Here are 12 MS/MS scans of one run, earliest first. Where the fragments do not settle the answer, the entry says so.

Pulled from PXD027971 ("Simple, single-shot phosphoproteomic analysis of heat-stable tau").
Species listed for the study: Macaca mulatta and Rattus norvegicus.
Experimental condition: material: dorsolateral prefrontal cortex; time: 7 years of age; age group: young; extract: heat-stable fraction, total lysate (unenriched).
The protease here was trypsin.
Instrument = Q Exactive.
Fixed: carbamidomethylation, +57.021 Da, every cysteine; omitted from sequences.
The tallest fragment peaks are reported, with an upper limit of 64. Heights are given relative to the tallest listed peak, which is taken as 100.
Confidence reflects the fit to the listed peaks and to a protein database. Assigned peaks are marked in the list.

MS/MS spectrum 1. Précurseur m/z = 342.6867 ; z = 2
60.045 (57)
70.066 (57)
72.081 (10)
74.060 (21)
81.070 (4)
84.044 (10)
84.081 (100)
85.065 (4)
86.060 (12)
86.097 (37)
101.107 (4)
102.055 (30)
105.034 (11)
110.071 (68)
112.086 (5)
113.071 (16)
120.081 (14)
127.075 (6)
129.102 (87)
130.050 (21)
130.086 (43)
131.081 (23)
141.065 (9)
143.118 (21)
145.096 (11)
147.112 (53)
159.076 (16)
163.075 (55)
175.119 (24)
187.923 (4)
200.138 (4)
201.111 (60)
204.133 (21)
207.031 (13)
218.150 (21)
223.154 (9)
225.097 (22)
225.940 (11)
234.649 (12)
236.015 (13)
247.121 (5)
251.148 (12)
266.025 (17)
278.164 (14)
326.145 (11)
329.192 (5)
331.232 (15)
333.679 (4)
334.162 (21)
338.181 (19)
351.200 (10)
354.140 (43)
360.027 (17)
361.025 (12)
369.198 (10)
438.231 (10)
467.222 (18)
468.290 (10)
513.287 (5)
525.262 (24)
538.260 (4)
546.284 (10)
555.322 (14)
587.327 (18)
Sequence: unknown

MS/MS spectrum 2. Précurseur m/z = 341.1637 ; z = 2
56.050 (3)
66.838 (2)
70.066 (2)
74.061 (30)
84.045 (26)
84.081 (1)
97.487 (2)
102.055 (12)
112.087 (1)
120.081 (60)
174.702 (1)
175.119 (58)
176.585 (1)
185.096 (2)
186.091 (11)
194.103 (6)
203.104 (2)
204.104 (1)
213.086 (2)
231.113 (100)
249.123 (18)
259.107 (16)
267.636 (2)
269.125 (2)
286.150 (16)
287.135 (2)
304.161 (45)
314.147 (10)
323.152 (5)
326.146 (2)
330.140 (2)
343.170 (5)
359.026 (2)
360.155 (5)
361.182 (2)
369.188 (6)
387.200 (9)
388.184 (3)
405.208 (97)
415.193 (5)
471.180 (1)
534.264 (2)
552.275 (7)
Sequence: unknown

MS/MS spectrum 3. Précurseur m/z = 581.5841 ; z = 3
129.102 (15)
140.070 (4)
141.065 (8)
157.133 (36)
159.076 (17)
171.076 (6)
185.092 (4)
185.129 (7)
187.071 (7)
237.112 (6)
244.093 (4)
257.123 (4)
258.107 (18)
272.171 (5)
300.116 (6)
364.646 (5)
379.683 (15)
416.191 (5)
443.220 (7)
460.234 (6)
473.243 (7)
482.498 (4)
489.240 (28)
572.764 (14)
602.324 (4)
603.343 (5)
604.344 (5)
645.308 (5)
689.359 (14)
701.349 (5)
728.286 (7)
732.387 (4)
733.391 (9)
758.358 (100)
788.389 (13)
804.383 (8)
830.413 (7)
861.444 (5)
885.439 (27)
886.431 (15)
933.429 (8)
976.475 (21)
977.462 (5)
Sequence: not identified

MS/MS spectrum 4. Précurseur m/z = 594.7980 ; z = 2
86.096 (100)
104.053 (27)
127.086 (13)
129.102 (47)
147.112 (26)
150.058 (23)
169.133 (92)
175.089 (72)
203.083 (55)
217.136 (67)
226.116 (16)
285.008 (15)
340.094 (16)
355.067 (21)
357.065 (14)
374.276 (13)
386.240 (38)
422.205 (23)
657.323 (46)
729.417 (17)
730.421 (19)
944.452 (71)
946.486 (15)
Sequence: unknown

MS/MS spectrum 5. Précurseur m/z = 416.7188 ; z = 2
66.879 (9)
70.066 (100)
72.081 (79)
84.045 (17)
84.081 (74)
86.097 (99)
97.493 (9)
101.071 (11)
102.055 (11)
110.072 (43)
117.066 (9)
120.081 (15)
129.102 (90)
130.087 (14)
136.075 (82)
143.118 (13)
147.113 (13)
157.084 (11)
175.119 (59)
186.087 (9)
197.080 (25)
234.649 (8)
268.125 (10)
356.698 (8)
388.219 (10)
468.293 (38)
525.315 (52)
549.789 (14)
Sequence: none found

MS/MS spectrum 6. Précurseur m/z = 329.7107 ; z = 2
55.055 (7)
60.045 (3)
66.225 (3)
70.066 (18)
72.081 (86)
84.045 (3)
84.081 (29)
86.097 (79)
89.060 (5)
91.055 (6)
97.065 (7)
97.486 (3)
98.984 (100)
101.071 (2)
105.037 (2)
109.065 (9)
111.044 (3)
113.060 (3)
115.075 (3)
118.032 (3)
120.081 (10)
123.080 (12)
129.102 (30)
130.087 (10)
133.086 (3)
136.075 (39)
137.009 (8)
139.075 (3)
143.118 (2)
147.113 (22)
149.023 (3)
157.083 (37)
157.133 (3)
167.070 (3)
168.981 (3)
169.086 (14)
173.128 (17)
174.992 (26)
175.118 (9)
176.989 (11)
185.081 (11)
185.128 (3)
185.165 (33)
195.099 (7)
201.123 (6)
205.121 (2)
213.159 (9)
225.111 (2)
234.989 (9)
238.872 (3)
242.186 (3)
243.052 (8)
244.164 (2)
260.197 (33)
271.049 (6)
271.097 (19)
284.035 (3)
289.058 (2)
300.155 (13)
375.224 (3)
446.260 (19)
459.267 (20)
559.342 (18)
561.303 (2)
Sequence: no reliable match

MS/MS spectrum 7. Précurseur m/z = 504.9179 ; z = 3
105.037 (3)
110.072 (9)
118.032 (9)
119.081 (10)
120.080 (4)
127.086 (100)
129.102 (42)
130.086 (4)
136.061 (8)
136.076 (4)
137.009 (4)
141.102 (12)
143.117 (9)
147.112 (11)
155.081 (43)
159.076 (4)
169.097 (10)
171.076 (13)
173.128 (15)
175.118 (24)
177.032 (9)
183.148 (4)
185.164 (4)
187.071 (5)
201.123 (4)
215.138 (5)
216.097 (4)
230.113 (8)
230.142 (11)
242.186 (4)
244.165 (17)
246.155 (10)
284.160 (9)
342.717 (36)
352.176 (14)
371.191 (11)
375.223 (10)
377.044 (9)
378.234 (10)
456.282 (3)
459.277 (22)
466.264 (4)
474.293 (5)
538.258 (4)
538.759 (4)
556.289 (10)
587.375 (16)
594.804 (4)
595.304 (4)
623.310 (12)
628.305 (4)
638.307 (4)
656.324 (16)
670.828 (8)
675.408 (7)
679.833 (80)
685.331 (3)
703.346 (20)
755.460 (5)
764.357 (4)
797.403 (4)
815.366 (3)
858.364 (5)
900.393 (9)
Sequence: unidentified

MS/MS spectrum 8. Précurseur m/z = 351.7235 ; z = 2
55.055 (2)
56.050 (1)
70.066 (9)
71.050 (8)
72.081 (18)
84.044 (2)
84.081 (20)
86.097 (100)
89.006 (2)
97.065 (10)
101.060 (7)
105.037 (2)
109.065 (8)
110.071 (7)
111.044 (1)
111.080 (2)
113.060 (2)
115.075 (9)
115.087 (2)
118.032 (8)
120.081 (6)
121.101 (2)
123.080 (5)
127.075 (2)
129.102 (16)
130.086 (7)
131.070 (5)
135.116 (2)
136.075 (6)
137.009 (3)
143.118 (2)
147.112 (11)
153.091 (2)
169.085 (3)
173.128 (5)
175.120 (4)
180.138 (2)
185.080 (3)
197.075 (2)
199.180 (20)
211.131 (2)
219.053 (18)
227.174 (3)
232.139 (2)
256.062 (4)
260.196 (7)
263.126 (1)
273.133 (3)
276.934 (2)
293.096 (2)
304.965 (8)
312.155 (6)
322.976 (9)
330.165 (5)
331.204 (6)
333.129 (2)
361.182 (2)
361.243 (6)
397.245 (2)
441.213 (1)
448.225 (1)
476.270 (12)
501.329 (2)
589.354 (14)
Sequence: none found

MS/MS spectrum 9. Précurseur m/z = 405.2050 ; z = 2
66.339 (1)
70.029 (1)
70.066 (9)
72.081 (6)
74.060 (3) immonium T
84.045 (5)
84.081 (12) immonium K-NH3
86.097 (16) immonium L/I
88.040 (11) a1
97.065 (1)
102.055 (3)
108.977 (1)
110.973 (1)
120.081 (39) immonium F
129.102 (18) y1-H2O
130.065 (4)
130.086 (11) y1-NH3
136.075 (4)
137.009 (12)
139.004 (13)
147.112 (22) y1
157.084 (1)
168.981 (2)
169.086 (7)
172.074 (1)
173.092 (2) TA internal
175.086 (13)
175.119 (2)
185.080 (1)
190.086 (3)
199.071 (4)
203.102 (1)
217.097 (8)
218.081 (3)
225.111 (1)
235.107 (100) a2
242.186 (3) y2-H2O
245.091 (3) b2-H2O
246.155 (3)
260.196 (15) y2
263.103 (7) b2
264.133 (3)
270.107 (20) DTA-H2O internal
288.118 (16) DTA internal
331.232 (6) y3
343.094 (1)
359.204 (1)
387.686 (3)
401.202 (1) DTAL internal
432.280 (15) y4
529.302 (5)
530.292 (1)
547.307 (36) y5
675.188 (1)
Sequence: DFDTALK, 90%
Monoisotopic mass: 808.3967 Da
Explained intensity: 73%
Stretches of unproven order: D1-F2

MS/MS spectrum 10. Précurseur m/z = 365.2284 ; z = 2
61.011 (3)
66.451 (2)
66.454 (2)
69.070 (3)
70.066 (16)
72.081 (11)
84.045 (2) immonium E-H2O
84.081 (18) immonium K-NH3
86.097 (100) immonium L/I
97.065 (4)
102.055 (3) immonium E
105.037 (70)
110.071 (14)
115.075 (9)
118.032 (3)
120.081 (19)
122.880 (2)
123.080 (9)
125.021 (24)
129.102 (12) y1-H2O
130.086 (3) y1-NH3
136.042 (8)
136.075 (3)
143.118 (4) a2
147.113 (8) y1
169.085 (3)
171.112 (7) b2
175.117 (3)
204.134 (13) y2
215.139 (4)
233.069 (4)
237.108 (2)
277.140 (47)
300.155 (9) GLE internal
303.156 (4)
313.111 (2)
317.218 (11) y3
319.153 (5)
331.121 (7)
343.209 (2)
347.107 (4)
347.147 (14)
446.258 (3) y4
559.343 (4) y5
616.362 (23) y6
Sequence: LGLELGK, 45%; else LGIEIGK, 45%
Leucine and isoleucine cannot be told apart here.

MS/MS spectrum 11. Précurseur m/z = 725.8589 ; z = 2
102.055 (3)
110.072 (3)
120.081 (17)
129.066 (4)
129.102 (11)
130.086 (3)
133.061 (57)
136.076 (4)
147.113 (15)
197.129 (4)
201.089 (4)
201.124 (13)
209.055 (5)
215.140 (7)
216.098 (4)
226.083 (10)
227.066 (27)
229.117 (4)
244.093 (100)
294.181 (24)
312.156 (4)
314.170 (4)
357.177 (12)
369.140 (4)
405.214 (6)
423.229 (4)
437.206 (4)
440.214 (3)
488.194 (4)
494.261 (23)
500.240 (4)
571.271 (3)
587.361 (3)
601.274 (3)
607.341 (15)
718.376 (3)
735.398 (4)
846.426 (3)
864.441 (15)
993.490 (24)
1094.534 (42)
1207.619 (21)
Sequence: unidentified

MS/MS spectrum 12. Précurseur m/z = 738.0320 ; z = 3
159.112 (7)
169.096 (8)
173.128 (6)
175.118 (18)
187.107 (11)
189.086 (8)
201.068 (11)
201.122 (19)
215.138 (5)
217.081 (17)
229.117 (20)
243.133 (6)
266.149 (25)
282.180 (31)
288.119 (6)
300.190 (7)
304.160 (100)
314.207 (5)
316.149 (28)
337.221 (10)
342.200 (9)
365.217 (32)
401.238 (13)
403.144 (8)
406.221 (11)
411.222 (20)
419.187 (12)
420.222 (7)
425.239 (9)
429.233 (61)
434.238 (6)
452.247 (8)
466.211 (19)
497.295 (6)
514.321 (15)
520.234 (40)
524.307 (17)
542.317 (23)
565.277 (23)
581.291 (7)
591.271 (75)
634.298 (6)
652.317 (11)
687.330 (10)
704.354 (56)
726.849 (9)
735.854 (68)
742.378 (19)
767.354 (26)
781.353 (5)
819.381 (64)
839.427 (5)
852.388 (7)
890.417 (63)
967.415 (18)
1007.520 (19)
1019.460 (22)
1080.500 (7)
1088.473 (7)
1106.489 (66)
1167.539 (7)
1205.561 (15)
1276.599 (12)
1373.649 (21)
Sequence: unassigned